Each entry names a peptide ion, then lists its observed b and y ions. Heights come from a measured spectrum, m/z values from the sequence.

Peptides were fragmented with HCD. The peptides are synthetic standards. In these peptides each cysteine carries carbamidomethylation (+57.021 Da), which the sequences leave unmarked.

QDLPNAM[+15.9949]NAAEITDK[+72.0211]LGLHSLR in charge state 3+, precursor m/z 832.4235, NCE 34
175.119 86 y1
244.093 100 b2
288.203 26 y2
313.193 11 y5 2+
341.703 13 y6 2+
357.177 78 b3
375.235 53 y3
512.294 57 y4
606.341 16 y10 2+
625.378 12 y5
682.399 94 y6
795.484 59 y7
995.600 46 y8
1070.047 15 y19 2+
1110.627 43 y9
1211.674 95 y10
1324.758 41 y11
1453.801 42 y12
1524.838 43 y13

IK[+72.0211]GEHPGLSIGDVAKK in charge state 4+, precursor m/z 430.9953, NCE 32
138.108 2 y2 2+
147.113 98 y1
223.160 49 y4 2+
275.208 37 y2
280.674 4 y5 2+
309.184 27 y6 2+
314.207 35 b2
319.169 16 b5 2+
331.178 19 b9 3+
346.245 94 y3
362.217 36 y11 3+
365.727 8 y7 2+
371.229 4 b3
396.206 100 b7 2+
445.313 35 y4
452.748 36 b8 2+
469.925 9 y14 3+
494.295 2 y10 2+
496.264 84 b9 2+
500.271 9 b4
525.623 3 b15 3+
536.630 18 y15 3+
542.822 20 y11 2+
560.340 24 y5
581.317 7 b11 2+
611.351 1 y12 2+
617.362 82 y6
637.330 55 b5
638.830 12 b12 2+
675.872 5 y13 2+
704.383 9 y14 2+
730.446 7 y7
791.405 15 b7
817.478 13 y8
904.489 3 b8
930.562 1 y9
987.583 12 y10
991.521 13 b9
1276.653 7 b12

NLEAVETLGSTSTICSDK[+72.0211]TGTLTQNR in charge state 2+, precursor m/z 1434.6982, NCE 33
175.119 33 y1
228.134 77 b2
289.162 21 y2
357.177 85 b3
417.220 31 y3
428.214 100 b4
518.268 65 y4
527.282 37 b5
631.352 43 y5
656.325 11 b6
732.400 15 y6
757.373 10 b7
789.421 66 y7
870.457 12 b8
890.469 53 y8
927.478 11 b9
1090.585 67 y9
1205.612 36 y10
1292.644 37 y11
1321.135 37 y24 2+
1998.940 21 y18

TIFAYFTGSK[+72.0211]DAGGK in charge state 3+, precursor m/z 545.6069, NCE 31
131.081 11 y3 2+
147.113 40 y1
204.134 14 y2
215.139 80 b2
261.156 42 y3
324.172 4 y6 2+
332.193 65 y4
362.207 24 b3
367.688 14 y7 2+
396.198 23 y8 2+
433.245 29 b4
446.722 19 y9 2+
447.220 72 y5
596.308 10 b5
637.307 22 y12 2+
647.336 37 y6
652.314 1 b11 2+
687.832 1 b12 2+
710.841 1 y13 2+
716.343 8 b13 2+
734.368 32 y7
743.376 3 b6
791.389 100 y8
844.424 3 b7
892.437 57 y9
988.477 1 b9
1039.505 27 y10
1188.594 1 b10
1202.569 7 y11
1273.606 2 y12

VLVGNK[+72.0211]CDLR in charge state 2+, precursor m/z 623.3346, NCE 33
175.119 31 y1
213.160 100 b2
288.203 51 y2
312.228 5 b3
403.230 8 y3
467.724 9 y7 2+
934.441 27 y7

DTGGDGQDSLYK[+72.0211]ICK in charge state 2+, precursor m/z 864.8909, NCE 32
147.113 100 y1
217.082 50 b2
274.103 47 b3
331.125 11 b4
446.152 11 b5
503.173 9 b6
756.854 9 y13 2+
783.407 2 y5
1283.630 18 y10
1398.657 9 y11
1455.678 6 y12

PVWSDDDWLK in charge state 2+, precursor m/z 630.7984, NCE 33
147.113 13 y1
197.128 41 b2
260.197 11 y2
383.208 4 b3
446.276 19 y3
470.240 2 b4
532.738 1 y8 2+
561.303 10 y4
585.267 2 b5
676.330 12 y5
700.294 2 b6
791.357 11 y6
815.321 7 b7
878.389 40 y7
1001.400 1 b8
1064.468 100 y8
1163.537 22 y9

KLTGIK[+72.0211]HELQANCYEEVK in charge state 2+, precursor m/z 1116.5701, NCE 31
147.113 100 y1
246.181 38 y2
343.234 40 b3
504.266 49 y4
513.340 46 b5
646.372 61 b11 2+
667.330 32 y5
703.394 15 b12 2+
713.456 42 b6
760.346 17 y12 2+
995.981 45 y16 2+
1012.440 42 y8
1092.641 37 b9
1220.700 79 b10
1253.583 27 y10
1291.737 7 b11
1382.626 11 y11
1405.780 31 b12